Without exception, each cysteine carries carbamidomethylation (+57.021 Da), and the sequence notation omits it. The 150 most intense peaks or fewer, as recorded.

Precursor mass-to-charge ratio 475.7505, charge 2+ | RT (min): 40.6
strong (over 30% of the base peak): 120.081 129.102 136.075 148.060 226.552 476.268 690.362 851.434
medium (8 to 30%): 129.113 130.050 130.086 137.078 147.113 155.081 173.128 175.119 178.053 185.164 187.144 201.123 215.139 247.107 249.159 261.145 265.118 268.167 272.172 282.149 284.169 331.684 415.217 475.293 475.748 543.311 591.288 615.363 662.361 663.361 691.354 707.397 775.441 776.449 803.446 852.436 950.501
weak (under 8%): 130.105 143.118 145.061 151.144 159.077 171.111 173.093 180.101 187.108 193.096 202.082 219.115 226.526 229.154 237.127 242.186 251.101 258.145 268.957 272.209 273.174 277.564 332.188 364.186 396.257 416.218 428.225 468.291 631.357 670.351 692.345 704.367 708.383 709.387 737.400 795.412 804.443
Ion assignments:
- 148.060: y1
- 261.145: y2
- 851.434: y7
- 428.225: b4
- 591.288: b5
- 690.362: b6
- 803.446: b7
- 130.050: y1-H2O
- 662.361: y5-NH3
- 331.684: y5-NH3 2+
- 129.102: a2
- 950.501: prec
- 129.113: imm R
- 136.075: imm Y
- 137.078: imm Y M+1
- 332.188: y5-NH3 2+ M+1
- 663.361: y5-NH3 M+1
- 804.443: b7 M+1
- 852.436: y7 M+1
Possible identities:
1) VGDRYVLE (confidence 95%)
Modifications: none
Calculated monoisotopic mass: 949.4869 Da
Bonds covered: 5 of 7
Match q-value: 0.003
Protein: Phosphoglucosamine mutase (glmM, A0ABX5QRN7)

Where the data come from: Organism(s): Fervidobacterium changbaicum. Protein cleavage by trypsin. Data were collected on Orbitrap Exploris 480.